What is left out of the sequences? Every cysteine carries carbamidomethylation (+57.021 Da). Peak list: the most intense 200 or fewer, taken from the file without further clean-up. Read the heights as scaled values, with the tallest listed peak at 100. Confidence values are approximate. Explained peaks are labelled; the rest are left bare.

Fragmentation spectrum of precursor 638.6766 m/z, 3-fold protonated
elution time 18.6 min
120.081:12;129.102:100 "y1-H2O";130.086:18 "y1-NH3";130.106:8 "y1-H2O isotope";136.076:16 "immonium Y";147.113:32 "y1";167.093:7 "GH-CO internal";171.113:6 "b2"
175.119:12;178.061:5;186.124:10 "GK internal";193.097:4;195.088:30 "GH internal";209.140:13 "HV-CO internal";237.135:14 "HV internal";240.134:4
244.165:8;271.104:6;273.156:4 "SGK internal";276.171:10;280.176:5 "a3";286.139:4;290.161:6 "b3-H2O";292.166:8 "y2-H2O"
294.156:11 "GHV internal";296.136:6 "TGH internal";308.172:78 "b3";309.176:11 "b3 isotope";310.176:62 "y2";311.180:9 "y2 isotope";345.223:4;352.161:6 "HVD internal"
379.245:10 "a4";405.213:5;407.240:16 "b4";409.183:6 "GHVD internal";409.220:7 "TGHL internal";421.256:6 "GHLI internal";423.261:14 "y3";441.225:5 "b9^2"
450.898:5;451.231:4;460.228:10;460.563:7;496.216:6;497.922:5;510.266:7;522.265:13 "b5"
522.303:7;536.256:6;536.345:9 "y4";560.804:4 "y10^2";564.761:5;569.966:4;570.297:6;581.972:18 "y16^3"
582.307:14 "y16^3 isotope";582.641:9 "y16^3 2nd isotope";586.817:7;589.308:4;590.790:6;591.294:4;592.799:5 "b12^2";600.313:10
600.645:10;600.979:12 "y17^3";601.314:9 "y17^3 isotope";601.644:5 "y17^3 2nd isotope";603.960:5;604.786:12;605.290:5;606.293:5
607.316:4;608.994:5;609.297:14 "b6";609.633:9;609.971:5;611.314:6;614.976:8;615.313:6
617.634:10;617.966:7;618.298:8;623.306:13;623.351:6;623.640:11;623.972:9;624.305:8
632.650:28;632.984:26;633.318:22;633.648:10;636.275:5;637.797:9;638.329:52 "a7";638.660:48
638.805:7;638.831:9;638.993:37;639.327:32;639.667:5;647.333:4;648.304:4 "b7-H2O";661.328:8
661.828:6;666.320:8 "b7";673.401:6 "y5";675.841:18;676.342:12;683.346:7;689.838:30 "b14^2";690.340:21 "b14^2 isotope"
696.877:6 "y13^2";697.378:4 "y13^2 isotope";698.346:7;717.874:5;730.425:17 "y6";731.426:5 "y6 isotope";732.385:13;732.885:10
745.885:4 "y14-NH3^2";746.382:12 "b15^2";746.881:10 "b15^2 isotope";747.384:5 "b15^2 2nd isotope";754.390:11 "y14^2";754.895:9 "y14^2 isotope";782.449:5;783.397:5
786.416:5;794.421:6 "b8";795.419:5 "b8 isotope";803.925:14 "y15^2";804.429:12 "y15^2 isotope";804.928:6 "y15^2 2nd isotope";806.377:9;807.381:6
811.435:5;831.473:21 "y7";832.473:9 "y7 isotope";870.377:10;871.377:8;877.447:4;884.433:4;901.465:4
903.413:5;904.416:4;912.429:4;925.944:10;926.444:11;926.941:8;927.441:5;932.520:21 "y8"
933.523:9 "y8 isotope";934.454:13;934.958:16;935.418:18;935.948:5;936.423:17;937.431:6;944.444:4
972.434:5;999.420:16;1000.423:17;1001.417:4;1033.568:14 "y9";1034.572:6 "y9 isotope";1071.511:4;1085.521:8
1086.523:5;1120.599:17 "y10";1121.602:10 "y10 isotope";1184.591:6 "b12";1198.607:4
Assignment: IGHVDSGKSTTTGHLIYK
Confidence: firm, 99%
Molecular formula: C84H136N24O27
Calculated monoisotopic mass: 1913.0007 Da
Intensity explained: 52%
Order taken from the database: none

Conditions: Origin (species): Homo sapiens. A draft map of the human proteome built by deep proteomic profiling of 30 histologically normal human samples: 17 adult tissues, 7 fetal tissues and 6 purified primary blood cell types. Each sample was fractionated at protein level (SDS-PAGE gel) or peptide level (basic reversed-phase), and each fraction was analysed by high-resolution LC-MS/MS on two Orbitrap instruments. Ions fragmented via HCD.